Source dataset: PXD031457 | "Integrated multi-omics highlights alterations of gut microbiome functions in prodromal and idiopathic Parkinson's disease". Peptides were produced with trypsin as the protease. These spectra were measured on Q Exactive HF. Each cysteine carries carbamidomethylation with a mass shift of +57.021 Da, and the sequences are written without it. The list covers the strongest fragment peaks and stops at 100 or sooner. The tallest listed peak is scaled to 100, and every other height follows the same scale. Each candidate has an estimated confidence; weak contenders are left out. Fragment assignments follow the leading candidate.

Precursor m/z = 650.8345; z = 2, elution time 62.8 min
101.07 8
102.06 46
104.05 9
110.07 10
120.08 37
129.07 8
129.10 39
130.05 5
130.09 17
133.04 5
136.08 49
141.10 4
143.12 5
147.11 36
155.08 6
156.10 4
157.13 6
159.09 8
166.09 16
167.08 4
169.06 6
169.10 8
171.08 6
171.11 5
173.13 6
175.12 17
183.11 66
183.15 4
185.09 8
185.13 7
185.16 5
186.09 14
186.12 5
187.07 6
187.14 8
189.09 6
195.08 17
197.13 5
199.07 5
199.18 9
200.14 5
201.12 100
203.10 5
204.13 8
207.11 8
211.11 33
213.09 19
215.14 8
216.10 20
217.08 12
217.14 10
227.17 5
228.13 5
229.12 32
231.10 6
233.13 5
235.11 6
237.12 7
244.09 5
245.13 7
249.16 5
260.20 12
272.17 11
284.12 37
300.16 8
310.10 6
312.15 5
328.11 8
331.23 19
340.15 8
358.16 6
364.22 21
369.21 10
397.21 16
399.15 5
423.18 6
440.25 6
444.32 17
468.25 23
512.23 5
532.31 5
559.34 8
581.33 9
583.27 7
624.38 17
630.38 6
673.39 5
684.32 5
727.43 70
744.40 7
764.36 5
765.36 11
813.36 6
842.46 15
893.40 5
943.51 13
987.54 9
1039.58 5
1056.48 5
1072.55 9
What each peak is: 147.11 y1 +K, 260.20 y2 +L, 331.23 y3 +A, 444.32 y4 +I, 559.34 y5 +D, 630.38 y6 +A, 727.43 y7 +P, 364.22 y7^2, 842.46 y8 +D, 943.51 y9 +T, 1072.55 y10 +E, 229.12 b2 +EV, 358.16 b3 +E, 129.10 y1-H2O, 130.09 y1-NH3, 211.11 b2-H2O, 340.15 b3-H2O, 102.06 a1, 201.12 a2, 284.12 internal DPA, 300.16 internal ADI, 397.21 internal PADI, 399.15 internal DPAD, 468.25 internal PADIA, 581.33 internal PADIAL
Likeliest peptide: EVETDPADIALK 0.99
Chemical formula: C56H93N13O22
Calculated monoisotopic mass: 1299.6558 Da
Matched intensity: 47%
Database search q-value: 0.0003
Measured neutral mass: 1299.654 Da
Order not shown by the fragments: E1-V2